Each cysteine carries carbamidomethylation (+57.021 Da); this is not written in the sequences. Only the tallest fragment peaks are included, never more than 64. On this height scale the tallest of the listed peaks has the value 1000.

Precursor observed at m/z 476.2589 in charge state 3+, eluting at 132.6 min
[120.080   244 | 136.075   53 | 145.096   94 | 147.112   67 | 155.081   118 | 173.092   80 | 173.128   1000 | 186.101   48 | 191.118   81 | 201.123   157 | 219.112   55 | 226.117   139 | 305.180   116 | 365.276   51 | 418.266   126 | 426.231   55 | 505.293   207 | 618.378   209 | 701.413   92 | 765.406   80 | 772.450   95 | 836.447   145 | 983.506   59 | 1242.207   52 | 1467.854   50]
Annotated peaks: y1 (147.112); y3 (305.180); y4 (418.266); y5 (505.293); y6 (618.378); y7 (765.406); y8 (836.447); y9 (983.506); b2 (201.123); y7-64 (701.413); y8-64 (772.450); b5-18 (426.231); a2 (173.128); int. AT-28 (145.096); int. AT-18 (155.081); int. AT (173.092); int. AF-28 (191.118); int. AF (219.112); Imm-F (120.080)
Top candidate: SIATAFAM(ox)LSLGTK
Conf.: 99%
Mass error: +0.8 ppm
Explained intensity: 89%
Bond coverage: 9 of 13
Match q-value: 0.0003
Source protein: Alpha-1-antitrypsin (SERPINA1, P01009)
Location: 80-93
Species: Homo sapiens
Observed mass: 1425.755 Da
Peptide ends: one end was not made by the enzyme
Stretches of unproven order: S1-I2, A3-A5, G12-T13

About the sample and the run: Source species: Homo sapiens. Sample details: material: L-PRF conditioned medium; extract: conditioned medium, 3 kDa ultrafiltration. The peptides come from proteins digested with trypsin. Fragmentation: HCD; instrument: LTQ Orbitrap Elite.